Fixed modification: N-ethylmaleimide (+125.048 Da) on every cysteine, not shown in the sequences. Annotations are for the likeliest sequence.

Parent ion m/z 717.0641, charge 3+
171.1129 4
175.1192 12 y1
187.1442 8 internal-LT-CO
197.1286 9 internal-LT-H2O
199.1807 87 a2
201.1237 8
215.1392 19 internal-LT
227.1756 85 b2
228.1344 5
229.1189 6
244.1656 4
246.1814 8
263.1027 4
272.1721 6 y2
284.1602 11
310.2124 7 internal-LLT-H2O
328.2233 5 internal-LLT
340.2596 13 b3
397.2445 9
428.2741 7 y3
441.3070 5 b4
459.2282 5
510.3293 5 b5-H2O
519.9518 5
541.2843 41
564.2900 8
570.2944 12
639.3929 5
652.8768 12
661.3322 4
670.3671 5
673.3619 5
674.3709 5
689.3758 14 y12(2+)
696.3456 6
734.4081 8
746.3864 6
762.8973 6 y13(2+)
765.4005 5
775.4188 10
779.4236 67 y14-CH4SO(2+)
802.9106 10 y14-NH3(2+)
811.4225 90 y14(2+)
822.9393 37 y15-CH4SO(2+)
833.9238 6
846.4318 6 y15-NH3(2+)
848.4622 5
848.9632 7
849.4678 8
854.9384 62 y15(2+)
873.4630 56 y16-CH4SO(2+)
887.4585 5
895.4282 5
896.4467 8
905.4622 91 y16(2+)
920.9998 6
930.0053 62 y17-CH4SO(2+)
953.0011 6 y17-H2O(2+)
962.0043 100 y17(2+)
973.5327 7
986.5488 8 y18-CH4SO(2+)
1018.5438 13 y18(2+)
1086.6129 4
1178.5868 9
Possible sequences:
1. ILLTSPM[Oxidation]GTTSTLLFERPR [99%]
Modified residues: oxidation on M7 | Matched intensity: 77% | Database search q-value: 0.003 | Protein's organism: Drosophila melanogaster

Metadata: The origin of the sample is Drosophila melanogaster. Recorded for this sample: strain: S2R+; material: cells; genotype: control knockdown (lacZ dsRNA). Digest: trypsin. Recorded with HCD fragmentation (instrument: Q Exactive Plus).